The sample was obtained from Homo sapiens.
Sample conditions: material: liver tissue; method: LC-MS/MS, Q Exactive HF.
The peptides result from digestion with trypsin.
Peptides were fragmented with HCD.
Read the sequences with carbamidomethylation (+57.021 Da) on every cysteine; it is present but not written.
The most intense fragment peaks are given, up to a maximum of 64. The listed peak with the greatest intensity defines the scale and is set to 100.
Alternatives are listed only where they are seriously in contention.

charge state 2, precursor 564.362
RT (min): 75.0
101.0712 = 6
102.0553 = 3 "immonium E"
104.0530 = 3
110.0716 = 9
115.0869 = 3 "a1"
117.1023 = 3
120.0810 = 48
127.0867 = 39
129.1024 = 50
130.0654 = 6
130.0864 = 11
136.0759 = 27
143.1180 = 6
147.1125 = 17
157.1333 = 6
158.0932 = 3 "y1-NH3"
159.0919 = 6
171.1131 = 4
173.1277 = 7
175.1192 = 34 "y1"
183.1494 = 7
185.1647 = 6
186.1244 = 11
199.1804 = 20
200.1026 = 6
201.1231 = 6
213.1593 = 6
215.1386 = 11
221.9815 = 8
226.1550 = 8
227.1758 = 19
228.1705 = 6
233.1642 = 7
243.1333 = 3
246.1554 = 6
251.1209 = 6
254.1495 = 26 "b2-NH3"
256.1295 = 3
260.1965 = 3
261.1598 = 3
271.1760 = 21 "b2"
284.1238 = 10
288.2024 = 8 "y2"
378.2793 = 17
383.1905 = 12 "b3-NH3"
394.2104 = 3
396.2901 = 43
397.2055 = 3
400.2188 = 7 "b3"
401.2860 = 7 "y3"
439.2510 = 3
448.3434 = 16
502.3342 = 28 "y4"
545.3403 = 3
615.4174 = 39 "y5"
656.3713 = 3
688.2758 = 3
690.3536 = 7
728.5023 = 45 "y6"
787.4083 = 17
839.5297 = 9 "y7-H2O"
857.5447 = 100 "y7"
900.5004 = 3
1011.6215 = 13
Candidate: [+43.0058]-VKELLTLIR
Confidence: 98%
Calculated mass: 1126.7074 Da; Explained intensity: 39%; Protein: Peroxisomal acyl-coenzyme A oxidase 1 (ACOX1, Q15067); Residues: 592-600